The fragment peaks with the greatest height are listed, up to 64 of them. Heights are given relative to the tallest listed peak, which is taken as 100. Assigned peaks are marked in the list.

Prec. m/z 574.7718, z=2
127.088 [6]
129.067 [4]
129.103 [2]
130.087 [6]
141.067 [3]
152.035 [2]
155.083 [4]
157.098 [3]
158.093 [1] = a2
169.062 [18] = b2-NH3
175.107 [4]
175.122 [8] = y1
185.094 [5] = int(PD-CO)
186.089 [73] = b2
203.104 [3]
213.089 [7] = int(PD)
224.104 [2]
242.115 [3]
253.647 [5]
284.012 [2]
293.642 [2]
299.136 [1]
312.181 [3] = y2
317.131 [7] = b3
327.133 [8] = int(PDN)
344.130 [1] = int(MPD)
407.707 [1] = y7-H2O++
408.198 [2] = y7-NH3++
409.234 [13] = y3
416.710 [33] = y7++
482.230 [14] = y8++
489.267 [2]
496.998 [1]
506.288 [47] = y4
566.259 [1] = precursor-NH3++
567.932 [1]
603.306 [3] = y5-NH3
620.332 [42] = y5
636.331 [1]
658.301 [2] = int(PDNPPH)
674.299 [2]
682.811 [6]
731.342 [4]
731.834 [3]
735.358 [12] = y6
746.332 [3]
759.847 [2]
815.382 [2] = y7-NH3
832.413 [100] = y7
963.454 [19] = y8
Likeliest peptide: GQMPDNPPHR
Match probability: 0.99
Modified residues: none
Chemical formula: C47H73N17O15S
Calculated mass: 1147.5193 Da
Precursor mass error: +8.5 ppm
Backbone bonds with an ion: 8 of 9
Protein match: Neuferricin (CYB5D2, Q8WUJ1)
Location: 228-237
Organism: Homo sapiens
Precursor neutral mass: 1147.529 Da
Stretches of unproven order: G1-Q2

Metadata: Sample origin: Homo sapiens. Precursor fragmentation: HCD.